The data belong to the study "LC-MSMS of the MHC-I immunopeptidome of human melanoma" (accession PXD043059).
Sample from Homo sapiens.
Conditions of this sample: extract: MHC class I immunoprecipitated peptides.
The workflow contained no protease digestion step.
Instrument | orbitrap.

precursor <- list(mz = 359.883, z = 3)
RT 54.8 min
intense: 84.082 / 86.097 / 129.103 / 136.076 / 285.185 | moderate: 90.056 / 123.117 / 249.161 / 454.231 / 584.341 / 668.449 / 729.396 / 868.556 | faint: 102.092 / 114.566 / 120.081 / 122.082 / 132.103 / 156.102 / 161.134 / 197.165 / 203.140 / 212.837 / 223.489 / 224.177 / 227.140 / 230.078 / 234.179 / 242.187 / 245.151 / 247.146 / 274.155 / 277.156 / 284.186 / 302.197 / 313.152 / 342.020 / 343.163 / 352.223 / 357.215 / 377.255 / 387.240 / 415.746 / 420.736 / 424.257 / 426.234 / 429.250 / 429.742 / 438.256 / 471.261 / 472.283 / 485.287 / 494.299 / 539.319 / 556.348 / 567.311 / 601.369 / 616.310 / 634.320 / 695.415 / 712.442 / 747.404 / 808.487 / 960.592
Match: KLDNIKYLA
Match probability: 0.99
Modifications: none | Chemical formula: C50H84N12O14 | Calculated monoisotopic mass: 1076.6230 Da | Explained intensity: 47% | Bonds covered: 7 of 8 | From protein: Mitochondrial calcium uniporter regulator 1 (MCUR1, Q96AQ8) | Protein positions: 333-341 | Protein's organism: Homo sapiens | Neutral mass: 1076.627 Da
Fragment ions: 90.056 y1; 203.140 y2; 494.299 y4; 242.187 b2; 357.215 b3; 471.261 b4; 584.341 b5; 712.442 b6; 438.256 b7(2+); 224.177 b2-18; 454.231 b4-17; 567.311 b5-17; 695.415 b6-17; 429.250 b7-18(2+); 429.742 b7-17(2+); 556.348 a5; 539.319 parent(2+); 343.163 LDN internal; 84.082 Imm-K-17; 86.097 Imm-L/I; 136.076 Imm-Y